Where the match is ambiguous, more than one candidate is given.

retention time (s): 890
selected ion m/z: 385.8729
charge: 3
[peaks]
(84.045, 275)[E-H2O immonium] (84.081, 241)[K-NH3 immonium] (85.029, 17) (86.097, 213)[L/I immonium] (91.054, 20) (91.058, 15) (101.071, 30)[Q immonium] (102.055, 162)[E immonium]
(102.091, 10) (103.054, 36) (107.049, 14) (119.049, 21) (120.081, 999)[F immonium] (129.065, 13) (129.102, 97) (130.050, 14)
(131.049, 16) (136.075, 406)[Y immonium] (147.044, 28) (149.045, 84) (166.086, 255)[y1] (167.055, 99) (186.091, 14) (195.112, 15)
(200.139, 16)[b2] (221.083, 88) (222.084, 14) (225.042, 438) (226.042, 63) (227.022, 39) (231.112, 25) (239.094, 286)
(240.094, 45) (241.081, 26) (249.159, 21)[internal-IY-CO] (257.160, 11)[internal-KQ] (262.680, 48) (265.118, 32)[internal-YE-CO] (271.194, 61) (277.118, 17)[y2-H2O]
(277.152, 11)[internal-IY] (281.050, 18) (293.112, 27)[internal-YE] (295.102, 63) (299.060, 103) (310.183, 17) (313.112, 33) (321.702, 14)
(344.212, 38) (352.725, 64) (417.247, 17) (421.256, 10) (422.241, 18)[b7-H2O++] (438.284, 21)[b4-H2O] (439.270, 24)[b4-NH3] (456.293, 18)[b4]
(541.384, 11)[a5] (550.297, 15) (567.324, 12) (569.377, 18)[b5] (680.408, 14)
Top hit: KAKQIYEEF
Reliability: 95%
Modified residues: none
Formula: C54H82N12O16
Precursor mass error: -0.3 ppm
Intensity explained: 58%
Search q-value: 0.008
Species: Homo sapiens

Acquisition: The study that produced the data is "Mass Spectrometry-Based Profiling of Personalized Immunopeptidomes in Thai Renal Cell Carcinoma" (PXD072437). Sample origin: Homo sapiens. Experimental condition: material: kidney tumour tissue; clinical group: renal cell carcinoma; extract: HLA class I immunopeptides (W6/32 immunoprecipitation); fraction: 2. The peptides went into the measurement without being digested by a protease. The mass spectrometer used for acquisition was Q Exactive HF.